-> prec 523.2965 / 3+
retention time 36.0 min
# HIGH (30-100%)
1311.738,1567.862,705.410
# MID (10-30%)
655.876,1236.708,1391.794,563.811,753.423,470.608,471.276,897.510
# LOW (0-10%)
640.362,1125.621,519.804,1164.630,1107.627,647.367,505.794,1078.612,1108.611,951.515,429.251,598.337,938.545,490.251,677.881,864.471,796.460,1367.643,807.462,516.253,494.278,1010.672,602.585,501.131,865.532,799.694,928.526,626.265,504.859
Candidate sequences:
  SAVGKDLTRPLGPEK	high
Modifications: none | Formula: C68H118N20O22 | Error: -3.4 ppm | Matched intensity: 50% | From protein: Transforming acidic coiled-coil-containing protein 2 (TACC2, O95359)
Annotation:
640.362  y6
796.460  y7
897.510  y8
505.794  y9^2+
1125.621  y10
655.876  y12^2+
705.410  y13^2+
470.608  y13^3+
928.526  b9
598.337  b12^2+
1107.627  y10-H2O
1108.611  y10-NH3
1236.708  y11-NH3
647.367  y12-NH3^2+
1391.794  y13-H2O
1567.862  precursor

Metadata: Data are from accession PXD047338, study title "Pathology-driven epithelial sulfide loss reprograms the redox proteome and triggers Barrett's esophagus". The sample comes from Homo sapiens. The sample: material: esophageal biopsy. enzyme=trypsin. Source instrument: timsTOF Pro 2.